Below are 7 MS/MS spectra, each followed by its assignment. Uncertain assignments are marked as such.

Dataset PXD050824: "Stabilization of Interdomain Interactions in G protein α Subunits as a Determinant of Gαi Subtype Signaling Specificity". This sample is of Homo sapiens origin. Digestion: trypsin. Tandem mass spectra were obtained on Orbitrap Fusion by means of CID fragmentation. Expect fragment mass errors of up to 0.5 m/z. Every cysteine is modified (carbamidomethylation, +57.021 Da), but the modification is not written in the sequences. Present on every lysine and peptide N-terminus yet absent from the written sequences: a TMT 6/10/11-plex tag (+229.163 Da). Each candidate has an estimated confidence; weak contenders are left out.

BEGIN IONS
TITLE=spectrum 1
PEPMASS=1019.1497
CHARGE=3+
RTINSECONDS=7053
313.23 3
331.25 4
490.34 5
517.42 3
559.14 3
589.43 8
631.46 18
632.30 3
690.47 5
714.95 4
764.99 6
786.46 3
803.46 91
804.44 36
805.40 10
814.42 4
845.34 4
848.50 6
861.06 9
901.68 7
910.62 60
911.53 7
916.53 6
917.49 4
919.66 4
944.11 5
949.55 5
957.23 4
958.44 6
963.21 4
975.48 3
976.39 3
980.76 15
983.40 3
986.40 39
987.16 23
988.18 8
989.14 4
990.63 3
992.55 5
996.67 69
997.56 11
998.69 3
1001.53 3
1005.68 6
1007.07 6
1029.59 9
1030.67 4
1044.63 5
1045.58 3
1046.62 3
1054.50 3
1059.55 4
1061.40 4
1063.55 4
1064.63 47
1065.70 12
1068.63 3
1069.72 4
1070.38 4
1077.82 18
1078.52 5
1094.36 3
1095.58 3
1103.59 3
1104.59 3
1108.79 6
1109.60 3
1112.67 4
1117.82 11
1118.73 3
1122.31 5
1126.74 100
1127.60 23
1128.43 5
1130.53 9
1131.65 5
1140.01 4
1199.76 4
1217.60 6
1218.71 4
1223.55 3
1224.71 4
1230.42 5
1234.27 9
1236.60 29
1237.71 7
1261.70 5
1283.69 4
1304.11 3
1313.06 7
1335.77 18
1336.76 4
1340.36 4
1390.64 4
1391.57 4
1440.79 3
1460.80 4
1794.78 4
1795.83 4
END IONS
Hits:
#1 FLVTSATN(deam)GDVPCSDTTGIQEDADRR (0.95)
Elemental formula: C123[13C]4H204N35[15N]O49S
Backbone bonds with an ion: 14 of 25
Residues the ladder does not order: G9-D10, P12-D15, G18-D22, A23-D24
Annotation: 331.25 y(2); 517.42 y(4); 1059.55 y(9); 1261.70 y(11); 631.46 y(11)++; 861.06 y(15)++; 910.62 y(16)++; 996.67 y(18)++; 1140.01 y(21)++; 1234.27 y(23)++; 1283.69 y(24)++; 1340.36 y(25)++; 490.34 b(2); 589.43 b(3); 690.47 b(4); 848.50 b(6); 949.55 b(7); 1064.63 b(8); 1236.60 b(10); 1335.77 b(11); 1794.78 b(15); 313.23 y(2)-H2O; 803.46 y(14)-H2O++; 1103.59 b(9)-H2O; 1065.70 b(8) M+1; 1237.71 b(10) M+1; 1336.76 b(11) M+1; 1795.83 b(15) M+1

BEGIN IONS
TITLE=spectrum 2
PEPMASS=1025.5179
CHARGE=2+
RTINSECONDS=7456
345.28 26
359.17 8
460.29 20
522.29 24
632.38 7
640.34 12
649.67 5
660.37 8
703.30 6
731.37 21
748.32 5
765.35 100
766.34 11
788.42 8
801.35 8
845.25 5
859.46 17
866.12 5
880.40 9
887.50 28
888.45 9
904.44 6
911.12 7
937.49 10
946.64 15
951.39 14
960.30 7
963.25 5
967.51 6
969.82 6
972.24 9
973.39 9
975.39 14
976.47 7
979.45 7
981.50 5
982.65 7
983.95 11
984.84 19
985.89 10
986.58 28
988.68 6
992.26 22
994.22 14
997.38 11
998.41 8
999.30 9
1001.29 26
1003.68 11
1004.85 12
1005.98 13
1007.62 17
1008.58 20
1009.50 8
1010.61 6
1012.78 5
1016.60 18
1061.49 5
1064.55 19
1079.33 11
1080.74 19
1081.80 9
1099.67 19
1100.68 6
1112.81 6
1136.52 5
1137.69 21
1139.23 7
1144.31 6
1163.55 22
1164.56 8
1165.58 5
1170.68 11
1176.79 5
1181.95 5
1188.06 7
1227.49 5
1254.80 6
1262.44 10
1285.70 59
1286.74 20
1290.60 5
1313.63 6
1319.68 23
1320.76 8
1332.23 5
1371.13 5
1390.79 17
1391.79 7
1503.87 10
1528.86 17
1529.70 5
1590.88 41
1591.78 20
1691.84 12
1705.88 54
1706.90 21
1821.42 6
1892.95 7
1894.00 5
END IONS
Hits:
#1 N(deam)DSLAGVVIADNEYPSR (0.99)
Elemental formula: C85[13C]4H141N22[15N]O32
Backbone bonds with an ion: 13 of 16
Residues the ladder does not order: N12-E13, P15-R17
Annotation: 359.17 y(3); 522.29 y(4); 765.35 y(6); 880.40 y(7); 951.39 y(8); 1064.55 y(9); 1163.55 y(10); 1319.68 y(12); 1390.79 y(13); 1503.87 y(14); 1590.88 y(15); 1705.88 y(16); 345.28 b(1); 460.29 b(2); 660.37 b(4); 731.37 b(5); 788.42 b(6); 887.50 b(7); 986.58 b(8); 1099.67 b(9); 1170.68 b(10); 1285.70 b(11); 1528.86 b(13); 1691.84 b(14); 748.32 y(6)-NH3; 632.38 a(4); 859.46 a(7); 1016.60 p-H2O++; 766.34 y(6) M+1; 888.45 b(7) M+1; 1100.68 b(9) M+1; 1164.56 y(10) M+1; 1286.74 b(11) M+1; 1320.76 y(12) M+1; 1391.79 y(13) M+1; 1529.70 b(13) M+1; 1591.78 y(15) M+1; 1706.90 y(16) M+1

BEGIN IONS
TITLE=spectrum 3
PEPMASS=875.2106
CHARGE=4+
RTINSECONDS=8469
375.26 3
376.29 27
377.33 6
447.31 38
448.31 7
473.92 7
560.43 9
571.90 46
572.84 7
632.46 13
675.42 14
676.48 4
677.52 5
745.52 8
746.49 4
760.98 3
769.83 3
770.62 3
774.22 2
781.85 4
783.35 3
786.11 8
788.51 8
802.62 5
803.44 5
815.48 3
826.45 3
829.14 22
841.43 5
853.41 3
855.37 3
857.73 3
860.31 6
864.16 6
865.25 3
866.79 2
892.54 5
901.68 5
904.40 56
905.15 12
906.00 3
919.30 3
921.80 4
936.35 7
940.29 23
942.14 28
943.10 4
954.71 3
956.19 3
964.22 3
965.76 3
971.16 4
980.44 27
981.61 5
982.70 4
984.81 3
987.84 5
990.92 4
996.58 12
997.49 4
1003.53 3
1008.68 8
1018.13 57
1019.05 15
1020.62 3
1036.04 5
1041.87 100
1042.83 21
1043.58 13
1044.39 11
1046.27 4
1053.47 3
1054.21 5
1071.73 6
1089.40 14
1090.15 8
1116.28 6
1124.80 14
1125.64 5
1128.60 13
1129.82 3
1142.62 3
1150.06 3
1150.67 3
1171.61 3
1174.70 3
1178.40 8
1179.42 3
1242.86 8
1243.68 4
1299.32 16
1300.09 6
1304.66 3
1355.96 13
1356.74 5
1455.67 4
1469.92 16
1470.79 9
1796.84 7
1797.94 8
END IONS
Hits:
#1 MADHYVPVPGGPN(deam)NNNYANVELILDIAK (0.45)
#2 MADHYVPVPGGPNNNN(deam)YANVELILDIAK (0.25)
#3 MADHYVPVPGGPNN(deam)NNYANVELILDIAK (0.15)
#4 MADHYVPVPGGPNNN(deam)NYANVELILDIAK (0.15)
These differ only in where the modification sits.
Annotation, assuming the first: 376.29 y(1); 447.31 y(2); 560.43 y(3); 675.42 y(4); 788.51 y(5); 901.68 y(6); 1142.62 b(8); 571.90 b(8)++; 783.35 b(13)++; 1036.04 b(17)++; 1128.60 b(19)++; 1299.32 b(22)++; 1355.96 b(23)++; 1469.92 b(25)++; 996.58 y(7)-H2O; 377.33 y(1) M+1; 448.31 y(2) M+1; 676.48 y(4) M+1; 997.49 y(7)-H2O M+1

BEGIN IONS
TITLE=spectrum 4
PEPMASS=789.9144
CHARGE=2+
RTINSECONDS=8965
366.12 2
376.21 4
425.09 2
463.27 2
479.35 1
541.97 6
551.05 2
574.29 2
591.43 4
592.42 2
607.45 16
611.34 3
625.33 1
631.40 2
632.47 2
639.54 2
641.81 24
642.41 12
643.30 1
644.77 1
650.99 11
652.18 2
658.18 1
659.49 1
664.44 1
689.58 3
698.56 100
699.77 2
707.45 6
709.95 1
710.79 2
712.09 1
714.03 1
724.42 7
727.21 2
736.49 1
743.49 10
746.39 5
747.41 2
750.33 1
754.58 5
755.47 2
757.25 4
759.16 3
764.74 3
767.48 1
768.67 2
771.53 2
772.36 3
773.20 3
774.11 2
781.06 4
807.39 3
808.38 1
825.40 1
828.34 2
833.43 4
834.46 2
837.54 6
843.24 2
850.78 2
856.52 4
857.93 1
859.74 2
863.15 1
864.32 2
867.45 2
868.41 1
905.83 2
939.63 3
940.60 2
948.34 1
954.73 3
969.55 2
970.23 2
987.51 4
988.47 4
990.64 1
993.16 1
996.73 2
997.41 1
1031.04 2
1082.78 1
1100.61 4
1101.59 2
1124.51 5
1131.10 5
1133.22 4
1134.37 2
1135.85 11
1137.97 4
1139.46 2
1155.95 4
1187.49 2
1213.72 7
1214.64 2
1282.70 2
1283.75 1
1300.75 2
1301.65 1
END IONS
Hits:
#1 GQSEDPGSLLSLF (0.85)
#2 anything else (0.15)
Elemental formula: C67[13C]4H112N15[15N]O24
Backbone bonds with an ion: 6 of 12
Specificity: one end was not made by the enzyme
Residues the ladder does not order: G1-E4, P6-S8, L12-F13
Annotation: 833.43 y(8); 631.40 b(4); 746.39 b(5); 987.51 b(8); 1100.61 b(9); 1213.72 b(10); 1300.75 b(11); 969.55 b(8)-H2O; 747.41 b(5) M+1; 834.46 y(8) M+1; 1101.59 b(9) M+1; 1214.64 b(10) M+1; 1301.65 b(11) M+1

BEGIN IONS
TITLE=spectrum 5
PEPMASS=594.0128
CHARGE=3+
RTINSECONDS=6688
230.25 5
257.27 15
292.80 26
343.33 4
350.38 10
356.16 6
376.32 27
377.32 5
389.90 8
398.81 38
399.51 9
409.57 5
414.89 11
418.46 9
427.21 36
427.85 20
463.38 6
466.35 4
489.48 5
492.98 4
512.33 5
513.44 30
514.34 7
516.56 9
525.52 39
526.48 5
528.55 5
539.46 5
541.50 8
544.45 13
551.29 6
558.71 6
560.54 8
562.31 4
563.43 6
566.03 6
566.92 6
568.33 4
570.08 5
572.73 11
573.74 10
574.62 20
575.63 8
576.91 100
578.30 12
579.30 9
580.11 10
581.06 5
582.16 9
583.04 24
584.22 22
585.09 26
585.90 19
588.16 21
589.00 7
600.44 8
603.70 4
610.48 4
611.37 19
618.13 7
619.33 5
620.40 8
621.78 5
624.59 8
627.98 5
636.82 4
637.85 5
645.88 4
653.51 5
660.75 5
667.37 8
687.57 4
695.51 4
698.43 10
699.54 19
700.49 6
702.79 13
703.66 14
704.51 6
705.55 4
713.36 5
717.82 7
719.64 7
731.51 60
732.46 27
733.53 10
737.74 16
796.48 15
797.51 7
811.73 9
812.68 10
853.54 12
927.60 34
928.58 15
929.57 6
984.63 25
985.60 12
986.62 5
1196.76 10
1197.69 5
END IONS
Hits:
#1 ISLGMPVGPN(deam)AHK (0.98)
Elemental formula: C74[13C]8H136N18[15N]2O21S
Backbone bonds with an ion: 10 of 12
Residues the ladder does not order: S2-G4
Annotation: 376.32 y(1); 513.44 y(2); 257.27 y(2)++; 292.80 y(3)++; 699.54 y(4); 350.38 y(4)++; 796.48 y(5); 398.81 y(5)++; 853.54 y(6); 427.21 y(6)++; 525.52 y(8)++; 719.64 y(12)++; 343.33 b(1); 600.44 b(4); 731.51 b(5); 414.89 b(6)++; 927.60 b(7); 984.63 b(8); 492.98 b(8)++; 541.50 b(9)++; 1196.76 b(10); 702.79 b(12)++; 588.16 p-H2O+++; 377.32 y(1) M+1; 514.34 y(2) M+1; 700.49 y(4) M+1; 732.46 b(5) M+1; 797.51 y(5) M+1; 928.58 b(7) M+1; 985.60 b(8) M+1; 1197.69 b(10) M+1

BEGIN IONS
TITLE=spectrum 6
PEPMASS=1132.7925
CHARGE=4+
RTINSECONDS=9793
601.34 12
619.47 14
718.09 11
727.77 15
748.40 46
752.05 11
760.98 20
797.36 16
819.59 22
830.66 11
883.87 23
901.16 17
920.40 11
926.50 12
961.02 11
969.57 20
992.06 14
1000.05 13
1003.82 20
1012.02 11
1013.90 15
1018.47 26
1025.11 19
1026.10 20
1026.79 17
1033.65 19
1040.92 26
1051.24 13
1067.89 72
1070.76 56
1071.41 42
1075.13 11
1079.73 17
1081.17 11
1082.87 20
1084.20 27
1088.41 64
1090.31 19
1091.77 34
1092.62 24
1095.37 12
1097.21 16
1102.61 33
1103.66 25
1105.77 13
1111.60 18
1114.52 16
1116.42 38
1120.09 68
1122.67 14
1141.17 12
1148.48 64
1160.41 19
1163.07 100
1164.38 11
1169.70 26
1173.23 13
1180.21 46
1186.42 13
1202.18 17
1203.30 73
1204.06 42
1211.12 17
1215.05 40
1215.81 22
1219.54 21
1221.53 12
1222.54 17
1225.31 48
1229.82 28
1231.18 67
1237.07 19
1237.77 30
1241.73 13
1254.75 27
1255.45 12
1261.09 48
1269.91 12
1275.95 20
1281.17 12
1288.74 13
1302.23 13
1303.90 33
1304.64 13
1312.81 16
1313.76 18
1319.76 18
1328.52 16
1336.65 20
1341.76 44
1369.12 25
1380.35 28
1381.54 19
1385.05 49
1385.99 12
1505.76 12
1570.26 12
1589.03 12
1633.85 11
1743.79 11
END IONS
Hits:
#1 MEEN(deam)HHSTAEELQATLQELSDQQQMVQELTAENEK (0.35)
#2 MEENHHSTAEELQATLQELSDQQQ(deam)MVQELTAENEK (0.15)
#3 MEENHHSTAEELQATLQELSDQQ(deam)QMVQELTAENEK (0.10)
#4 MEENHHSTAEELQATLQELSDQ(deam)QQMVQELTAENEK (0.10)
#5 anything else (0.30)
These differ only in where the modification sits.
Annotation, assuming the first: 748.40 y(4); 819.59 y(5); 920.40 y(6); 1033.65 y(7); 1095.37 b(7); 883.87 b(13)++; 1312.81 b(21)++; 1570.26 b(25)++; 1261.09 b(31)+++; 1385.05 b(34)+++; 601.34 y(3)-H2O or b(3)-H2O; 619.47 y(3) or b(3)

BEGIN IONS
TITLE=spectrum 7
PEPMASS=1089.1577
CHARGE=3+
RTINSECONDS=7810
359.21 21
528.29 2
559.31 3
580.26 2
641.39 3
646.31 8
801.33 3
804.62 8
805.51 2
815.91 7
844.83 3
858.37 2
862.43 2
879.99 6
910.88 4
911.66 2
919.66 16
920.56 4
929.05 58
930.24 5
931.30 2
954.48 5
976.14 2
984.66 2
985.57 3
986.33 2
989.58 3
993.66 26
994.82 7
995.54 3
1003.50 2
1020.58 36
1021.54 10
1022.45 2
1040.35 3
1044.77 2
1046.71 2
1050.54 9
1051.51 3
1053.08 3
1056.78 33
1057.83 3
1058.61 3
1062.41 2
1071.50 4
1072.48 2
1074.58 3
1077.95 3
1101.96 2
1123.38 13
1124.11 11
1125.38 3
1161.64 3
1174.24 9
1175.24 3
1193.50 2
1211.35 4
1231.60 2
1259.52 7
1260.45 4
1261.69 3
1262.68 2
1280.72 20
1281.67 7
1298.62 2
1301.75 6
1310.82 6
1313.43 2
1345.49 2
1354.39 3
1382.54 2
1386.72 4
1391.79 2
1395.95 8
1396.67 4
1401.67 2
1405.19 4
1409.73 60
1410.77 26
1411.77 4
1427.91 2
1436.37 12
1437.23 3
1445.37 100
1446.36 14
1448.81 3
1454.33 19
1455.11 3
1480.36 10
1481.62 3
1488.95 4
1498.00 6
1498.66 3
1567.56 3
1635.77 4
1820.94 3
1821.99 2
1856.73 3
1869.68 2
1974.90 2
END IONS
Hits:
#1 GIQLYDTPYEPEGQSVDS(ph)DSESTVSPR (0.50)
#2 GIQLYDTPYEPEGQSVDSDS(ph)ESTVSPR (0.40)
These differ only in where the modification sits.
Annotation, assuming the first: 359.21 y(3); 559.31 y(5); 646.31 y(6); 862.43 y(8); 1259.52 y(11); 815.91 y(15)++; 1856.73 y(17); 929.05 y(17)++; 993.66 y(18)++; 1123.38 y(20)++; 1174.24 y(21)++; 1231.60 y(22)++; 528.29 b(3); 641.39 b(4); 804.62 b(5); 919.66 b(6); 1020.58 b(7); 1280.72 b(9); 1409.73 b(10); 1635.77 b(12); 1820.94 b(14); 954.48 b(15)++; 1454.33 b(24)++; 1161.64 y(11)-H3PO4; 879.99 y(17)-H3PO4++; 1074.58 y(20)-H3PO4++; 1003.50 b(7)-NH3; 1193.50 b(19)-H2O++; 1395.95 b(23)-H2O++; 1445.37 b(24)-H2O++; 1448.81 b(25)-H3PO4++; 1056.78 p-H3PO4+++; 805.51 b(5) M+1; 920.56 b(6) M+1; 1021.54 b(7) M+1; 1260.45 y(11) M+1; 1281.67 b(9) M+1; 1410.77 b(10) M+1; 1821.99 b(14) M+1